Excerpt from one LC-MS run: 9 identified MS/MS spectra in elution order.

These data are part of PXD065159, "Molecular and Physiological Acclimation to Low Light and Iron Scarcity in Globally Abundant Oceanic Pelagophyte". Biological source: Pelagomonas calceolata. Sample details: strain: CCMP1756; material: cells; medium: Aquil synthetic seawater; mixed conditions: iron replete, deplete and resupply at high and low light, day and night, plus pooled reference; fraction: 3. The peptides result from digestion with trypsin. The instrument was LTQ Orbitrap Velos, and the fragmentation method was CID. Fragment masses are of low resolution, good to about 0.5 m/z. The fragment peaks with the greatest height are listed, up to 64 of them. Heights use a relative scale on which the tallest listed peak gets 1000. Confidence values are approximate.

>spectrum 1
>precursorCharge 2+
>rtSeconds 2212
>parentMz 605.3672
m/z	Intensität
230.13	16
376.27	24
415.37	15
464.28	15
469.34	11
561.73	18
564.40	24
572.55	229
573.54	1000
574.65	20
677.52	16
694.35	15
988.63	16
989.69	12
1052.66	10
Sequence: [+229.1629]-GM[+15.9949]VISTK[+229.1629]
Posterior probability: 90%
Alternative assignments: none
Elemental formula: C47[13C]8H98N10[15N]2O15S
Mass error: -0.5 ppm
Bonds covered: 2 of 6
Matched peaks: y3 564.40, y1 376.27

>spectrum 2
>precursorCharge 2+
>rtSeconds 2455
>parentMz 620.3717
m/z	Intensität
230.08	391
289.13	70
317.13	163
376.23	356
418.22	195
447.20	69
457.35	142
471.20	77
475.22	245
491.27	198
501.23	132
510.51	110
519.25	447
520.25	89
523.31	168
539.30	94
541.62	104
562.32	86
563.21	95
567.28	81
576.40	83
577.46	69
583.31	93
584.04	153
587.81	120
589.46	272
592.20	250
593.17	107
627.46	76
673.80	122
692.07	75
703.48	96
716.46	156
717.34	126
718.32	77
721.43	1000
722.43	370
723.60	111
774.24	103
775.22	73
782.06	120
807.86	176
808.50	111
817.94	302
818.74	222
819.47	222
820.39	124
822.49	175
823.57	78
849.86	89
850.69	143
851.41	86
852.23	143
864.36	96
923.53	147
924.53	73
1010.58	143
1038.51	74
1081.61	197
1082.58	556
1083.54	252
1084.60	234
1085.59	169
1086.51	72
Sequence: [+229.1629]-STTPTFK[+229.1629]
Posterior probability: 98%
Alternative assignments: none
Elemental formula: C51[13C]8H96N10[15N]2O16
Mass error: +1.0 ppm
Bonds covered: 5 of 6
Matched peaks: y4 721.43, b3 519.25, y4 13C 722.43, y1 376.23, a3 491.27, b2 418.22, y5 822.49, y2 523.31, b1 317.13, y6 923.53, b3-H2O 501.23, b6 864.36, b3 13C 520.25, y5 13C 823.57, y6 13C 924.53, a1 289.13

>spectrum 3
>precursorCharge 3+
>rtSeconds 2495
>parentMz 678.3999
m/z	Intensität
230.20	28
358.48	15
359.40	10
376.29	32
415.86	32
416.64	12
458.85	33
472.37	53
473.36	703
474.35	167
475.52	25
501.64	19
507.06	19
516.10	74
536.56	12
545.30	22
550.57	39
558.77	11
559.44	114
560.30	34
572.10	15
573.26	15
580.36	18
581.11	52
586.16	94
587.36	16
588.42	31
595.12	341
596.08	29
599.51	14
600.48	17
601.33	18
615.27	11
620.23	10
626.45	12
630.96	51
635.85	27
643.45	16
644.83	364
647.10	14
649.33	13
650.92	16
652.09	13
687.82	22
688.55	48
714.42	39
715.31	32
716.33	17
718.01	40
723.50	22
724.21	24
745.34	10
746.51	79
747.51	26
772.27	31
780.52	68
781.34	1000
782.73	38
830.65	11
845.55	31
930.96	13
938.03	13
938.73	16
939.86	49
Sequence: [+229.1629]-K[+229.1629]ENLSSAVSADPK[+229.1629]
Posterior probability: 99%
Alternative assignments: none
Elemental formula: C80[13C]12H156N19[15N]3O28
Mass error: +0.3 ppm
Bonds covered: 8 of 12
Source protein: Transmembrane protein 107 (PECAL_1P15040, A0A8J2S4M7)
Matched peaks: b11 2+ 781.34, y2 473.36, b8 2+ 644.83, b7 2+ 595.12, y2 13C 474.35, b6 2+ or a1 559.44, b7-H2O 2+ 586.16, y5 746.51, b4 2+ 472.37, y7 2+ 458.85, y1 376.29, b3 2+ 415.86, y3 588.42, y6 845.55, y5 13C 747.51, b10 2+ 723.50

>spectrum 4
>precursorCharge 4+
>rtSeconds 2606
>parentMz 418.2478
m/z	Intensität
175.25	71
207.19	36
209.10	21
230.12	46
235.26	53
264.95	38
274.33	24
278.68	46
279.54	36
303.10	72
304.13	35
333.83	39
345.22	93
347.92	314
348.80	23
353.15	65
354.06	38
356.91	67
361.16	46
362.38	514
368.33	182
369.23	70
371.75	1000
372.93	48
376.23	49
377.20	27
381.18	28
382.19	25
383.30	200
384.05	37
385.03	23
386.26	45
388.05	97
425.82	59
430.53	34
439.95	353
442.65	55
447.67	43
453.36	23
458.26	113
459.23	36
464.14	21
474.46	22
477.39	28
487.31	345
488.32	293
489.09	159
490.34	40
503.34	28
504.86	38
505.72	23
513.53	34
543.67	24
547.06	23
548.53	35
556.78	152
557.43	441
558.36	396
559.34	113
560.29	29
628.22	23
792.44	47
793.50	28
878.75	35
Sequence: [+229.1629]-DLVHAIPHAAIQR
Posterior probability: 99%
Alternative assignments: none
Elemental formula: C72[13C]4H125N22[15N]O19
Mass error: -0.3 ppm
Bonds covered: 8 of 12
Matched peaks: b8 3+ 371.75, y10 2+ or b3 557.43, y5 558.36, b6 2+ 439.95, y4 487.31, b4 2+ 347.92, b5 2+ 383.30, b8 2+ 556.78, y5 13C 559.34, b2 458.26, b1 345.22, y2 303.10, y7 792.44, b2 13C 459.23, y7 13C 793.50, y8 2+ 453.36

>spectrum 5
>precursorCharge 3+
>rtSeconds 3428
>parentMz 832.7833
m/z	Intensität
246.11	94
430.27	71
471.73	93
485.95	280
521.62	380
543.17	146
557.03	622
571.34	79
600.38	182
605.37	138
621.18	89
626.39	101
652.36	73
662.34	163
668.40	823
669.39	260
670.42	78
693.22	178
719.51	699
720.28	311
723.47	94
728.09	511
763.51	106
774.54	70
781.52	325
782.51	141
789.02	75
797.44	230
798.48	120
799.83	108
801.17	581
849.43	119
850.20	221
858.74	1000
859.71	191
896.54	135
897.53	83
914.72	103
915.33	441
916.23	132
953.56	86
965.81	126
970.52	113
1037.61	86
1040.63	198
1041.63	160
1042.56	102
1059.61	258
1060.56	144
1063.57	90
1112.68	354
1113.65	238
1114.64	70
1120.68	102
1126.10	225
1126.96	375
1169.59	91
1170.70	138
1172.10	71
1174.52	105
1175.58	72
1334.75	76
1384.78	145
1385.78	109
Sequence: [+229.1629]-RAGVVEEAAPLDYDLPPLDAR
Posterior probability: 99%
Alternative assignments: none
Elemental formula: C108[13C]4H179N28[15N]O35
Mass error: +2.3 ppm
Bonds covered: 11 of 20
Source protein: HTH OST-type domain-containing protein (PCAL00307_LOCUS6596, A0A7S3ZR07)
Matched peaks: b14 2+ 858.74, y6 668.40, b12 2+ 719.51, b9 2+ 557.03, b13 2+ 801.17, y13 2+ 728.09, b15 2+ 915.33, b8 2+ 521.62, b9 1112.68, y7 781.52, b7 2+ 485.95, y6 13C 669.39, y9 1059.61, b9 13C 1113.65, b19 2+ 1126.10, y12 2+ 693.22, b11 2+ 662.34, y12 1384.78, y9 13C 1060.56, y7 13C 782.51, b10 2+ 605.37, y8 896.54, b7 970.52, y12 13C 1385.78, y7-H2O 763.51, y10 1174.52, y2 246.11, b7-NH3 953.56, y8 13C 897.53, y5 571.34, y10 13C 1175.58

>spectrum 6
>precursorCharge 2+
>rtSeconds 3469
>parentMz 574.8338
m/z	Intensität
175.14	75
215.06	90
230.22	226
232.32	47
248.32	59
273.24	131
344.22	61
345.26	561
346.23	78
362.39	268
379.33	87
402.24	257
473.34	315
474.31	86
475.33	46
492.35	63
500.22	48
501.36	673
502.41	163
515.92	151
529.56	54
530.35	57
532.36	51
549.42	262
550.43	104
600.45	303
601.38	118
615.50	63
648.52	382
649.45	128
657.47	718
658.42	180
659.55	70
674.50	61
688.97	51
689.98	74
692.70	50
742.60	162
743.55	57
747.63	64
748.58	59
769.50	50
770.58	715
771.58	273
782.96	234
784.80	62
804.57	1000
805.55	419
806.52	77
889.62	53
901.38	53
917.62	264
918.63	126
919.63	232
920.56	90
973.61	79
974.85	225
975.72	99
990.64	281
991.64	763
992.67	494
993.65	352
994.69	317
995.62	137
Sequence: [+229.1629]-DGVVGLFGR
Posterior probability: 99%
Alternative assignments: none
Elemental formula: C49[13C]4H86N13[15N]O14
Mass error: -1.9 ppm
Bonds covered: 8 of 8
Source protein: ADP,ATP carrier protein (PCAL00307_LOCUS19120, A0A7S4A4T1)
Matched peaks: y8 804.57, b5 657.47, b6 770.58, b3 501.36, b1 345.26, y8 13C 805.55, y6 648.52, a3 473.34, b4 600.45, b6 13C 771.58, b7 917.62, y5 549.42, b2 402.24, b5 13C 658.42, b3 13C 502.41, a6 742.60, y6 13C 649.45, b7 13C 918.63, b4 13C 601.38, y5 13C 550.43, y3 379.33, y1 175.14, y7 747.63, y4 492.35, a7 889.62, y5-NH3 532.36, y2 232.32

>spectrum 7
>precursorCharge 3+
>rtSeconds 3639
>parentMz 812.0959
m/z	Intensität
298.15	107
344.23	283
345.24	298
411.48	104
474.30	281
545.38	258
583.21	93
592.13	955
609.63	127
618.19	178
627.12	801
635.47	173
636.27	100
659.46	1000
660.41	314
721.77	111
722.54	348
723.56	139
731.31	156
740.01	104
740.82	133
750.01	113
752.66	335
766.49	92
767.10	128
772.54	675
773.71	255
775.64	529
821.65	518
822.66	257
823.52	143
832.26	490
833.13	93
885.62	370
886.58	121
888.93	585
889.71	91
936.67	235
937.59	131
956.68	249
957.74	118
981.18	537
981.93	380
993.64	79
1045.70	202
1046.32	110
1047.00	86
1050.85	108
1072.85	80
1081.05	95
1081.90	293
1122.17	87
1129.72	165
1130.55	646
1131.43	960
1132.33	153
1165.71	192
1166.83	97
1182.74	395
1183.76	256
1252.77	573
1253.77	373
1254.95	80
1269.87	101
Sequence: [+229.1629]-NPPALVDGGDSPEALINAEAVR
Posterior probability: 99%
Alternative assignments: none
Elemental formula: C102[13C]4H173N28[15N]O36
Mass error: -1.8 ppm
Bonds covered: 16 of 21
Matched peaks: y6 659.46, y11 2+ 592.13, b11 2+ 627.12, y7 772.54, b21 2+ 1130.55, b16 2+ 888.93, b11 1252.77, b18 2+ 981.18, b14 2+ 775.64, b6 821.65, b15 2+ 832.26, y11 1182.74, b11 13C 1253.77, y8 885.62, b5 722.54, y6 13C 660.41, y3 345.24, b1 344.23, y4 474.30, y5 545.38, b6 13C 822.66, y11 13C 1183.76, y7 13C 773.71, y9 956.68, b7 936.67, b19 2+ 1045.70, b10 1165.71, y12 2+ 635.47, b5 13C 723.56, b7 13C 937.59, y8 13C 886.58, y9 13C 957.74, y15 2+ 750.01, y14 2+ 721.77, y21 2+ 1046.32, b13 2+ 740.01, y12 1269.87, b10 13C 1166.83, b20 2+ 1081.05, b14-H2O 2+ 766.49, b8 993.64

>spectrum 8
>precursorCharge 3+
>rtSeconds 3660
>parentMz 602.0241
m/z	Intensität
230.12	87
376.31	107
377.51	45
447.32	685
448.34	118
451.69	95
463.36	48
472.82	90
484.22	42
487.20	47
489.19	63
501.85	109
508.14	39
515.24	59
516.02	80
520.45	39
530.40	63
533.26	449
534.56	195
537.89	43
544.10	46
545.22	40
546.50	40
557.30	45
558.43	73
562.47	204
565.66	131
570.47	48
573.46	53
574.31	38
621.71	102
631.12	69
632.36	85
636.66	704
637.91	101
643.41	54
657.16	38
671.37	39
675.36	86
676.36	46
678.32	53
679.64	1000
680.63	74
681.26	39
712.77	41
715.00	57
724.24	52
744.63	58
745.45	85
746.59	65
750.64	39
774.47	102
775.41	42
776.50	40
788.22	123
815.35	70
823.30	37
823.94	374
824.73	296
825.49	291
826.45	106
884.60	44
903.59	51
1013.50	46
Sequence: [+229.1629]-STDVLREVLDAK[+229.1629]
Posterior probability: 99%
Alternative assignments: none
Elemental formula: C73[13C]8H140N18[15N]2O25
Mass error: -0.2 ppm
Bonds covered: 10 of 11
Matched peaks: b10 2+ 679.64, y9 2+ 636.66, y2 447.32, b3 533.26, y3 562.47, b8 2+ 565.66, y2 13C 448.34, y1 376.31, b9 2+ 621.71, y5 774.47, y4 675.36, b5 745.45, b4 632.36, b7 2+ 516.02, y7 2+ 530.40, b3-H2O 515.24, y11 2+ 744.63, b11 2+ 715.00, y6 903.59, y4 13C 676.36, b7-NH3 1013.50, y5 13C 775.41

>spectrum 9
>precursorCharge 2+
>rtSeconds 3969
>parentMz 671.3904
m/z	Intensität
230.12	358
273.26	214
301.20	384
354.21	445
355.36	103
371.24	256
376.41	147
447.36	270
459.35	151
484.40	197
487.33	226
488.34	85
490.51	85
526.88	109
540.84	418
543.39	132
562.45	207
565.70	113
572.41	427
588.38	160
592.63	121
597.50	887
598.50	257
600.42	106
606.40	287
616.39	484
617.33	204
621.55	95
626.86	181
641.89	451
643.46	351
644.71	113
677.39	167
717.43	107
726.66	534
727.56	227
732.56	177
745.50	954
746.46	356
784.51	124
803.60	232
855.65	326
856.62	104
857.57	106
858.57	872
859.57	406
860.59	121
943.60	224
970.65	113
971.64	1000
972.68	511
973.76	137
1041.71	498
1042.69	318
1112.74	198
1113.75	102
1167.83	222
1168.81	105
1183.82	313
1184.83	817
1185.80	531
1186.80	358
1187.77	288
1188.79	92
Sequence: [+229.1629]-AWEELLPVR
Posterior probability: 99%
Alternative assignments: none
Elemental formula: C60[13C]4H101N14[15N]O16
Mass error: +0.5 ppm
Bonds covered: 7 of 8
Source protein: Uncharacterized protein (PECAL_5P24050, A0A8J2SV68)
Matched peaks: b6 971.64, b4 745.50, y5 597.50, b5 858.57, y6 726.66, b6 13C 972.68, y8 1041.71, b3 616.39, b5 13C 859.57, b1 301.20, b4 13C 746.46, y7 855.65, y8 13C 1042.69, y3 371.24, y6 13C 727.56, b2 487.33, a6 943.60, b8 1167.83, a1 273.26, b3 13C 617.33, y4 484.40, a3 588.38, a2 459.35, b8 13C 1168.81, y7 13C 856.62, b2 13C 488.34